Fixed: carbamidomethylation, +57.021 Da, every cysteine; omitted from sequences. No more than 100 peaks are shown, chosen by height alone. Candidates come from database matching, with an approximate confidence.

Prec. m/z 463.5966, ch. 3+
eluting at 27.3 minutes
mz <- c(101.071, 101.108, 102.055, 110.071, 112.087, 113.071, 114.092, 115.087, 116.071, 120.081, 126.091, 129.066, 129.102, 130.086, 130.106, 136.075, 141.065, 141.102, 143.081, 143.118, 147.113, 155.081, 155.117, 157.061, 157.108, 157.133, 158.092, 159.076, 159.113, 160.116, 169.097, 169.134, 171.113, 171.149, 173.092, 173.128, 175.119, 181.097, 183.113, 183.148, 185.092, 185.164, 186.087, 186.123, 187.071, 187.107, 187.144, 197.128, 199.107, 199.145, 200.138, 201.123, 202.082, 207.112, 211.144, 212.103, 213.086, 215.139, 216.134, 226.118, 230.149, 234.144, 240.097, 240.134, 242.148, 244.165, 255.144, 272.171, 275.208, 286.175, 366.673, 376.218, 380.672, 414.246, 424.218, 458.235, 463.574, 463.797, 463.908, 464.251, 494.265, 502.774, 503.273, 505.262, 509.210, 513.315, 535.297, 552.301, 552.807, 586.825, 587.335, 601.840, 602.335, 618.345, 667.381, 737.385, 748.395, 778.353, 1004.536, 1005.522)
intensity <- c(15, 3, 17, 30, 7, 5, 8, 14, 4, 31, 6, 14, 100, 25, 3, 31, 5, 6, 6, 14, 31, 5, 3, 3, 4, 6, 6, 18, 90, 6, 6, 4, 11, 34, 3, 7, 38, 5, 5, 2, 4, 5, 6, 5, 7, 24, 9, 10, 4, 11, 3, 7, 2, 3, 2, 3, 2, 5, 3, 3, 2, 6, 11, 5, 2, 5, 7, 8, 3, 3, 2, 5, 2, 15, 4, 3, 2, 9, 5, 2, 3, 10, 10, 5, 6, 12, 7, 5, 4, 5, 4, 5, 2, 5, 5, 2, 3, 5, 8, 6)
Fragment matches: 147.113 y1 | 234.144 y2 | 376.218 y4 | 505.262 y5 | 618.345 y6 | 1004.536 y10 | 502.774 y10++ | 552.301 y11++ | 601.840 y12++ | 187.107 b2 | 286.175 b3 | 129.102 y1-H2O | 130.086 y1-NH3 | 216.134 y2-H2O | 169.097 b2-H2O | 159.113 a2 | 101.108 immonium K | 102.055 immonium E | 130.106 y1-H2O M+1 | 160.116 a2 M+1 | 503.273 y10++ M+1 | 552.807 y11++ M+1
Proposed peptide: SVVVSNGKLEAASK (confident)
Theoretical neutral mass: 1387.7671 Da; Precursor neutral mass: 1387.768 Da; Residues whose order the peaks leave open: S1-V2, S5-K8

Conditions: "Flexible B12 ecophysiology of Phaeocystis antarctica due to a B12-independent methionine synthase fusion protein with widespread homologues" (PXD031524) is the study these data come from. Sample organism: Phaeocystis antarctica. The study examines how the Antarctic haptophyte Phaeocystis antarctica responds to a matrix of iron and vitamin B12 conditions, testing whether it requires B12. Cultures were analysed by label-free shotgun proteomics with proteogenomics, which detected a B12-independent methionine synthase fusion protein (MetE-fusion). For digestion, trypsin was used. The instrument was Q Exactive.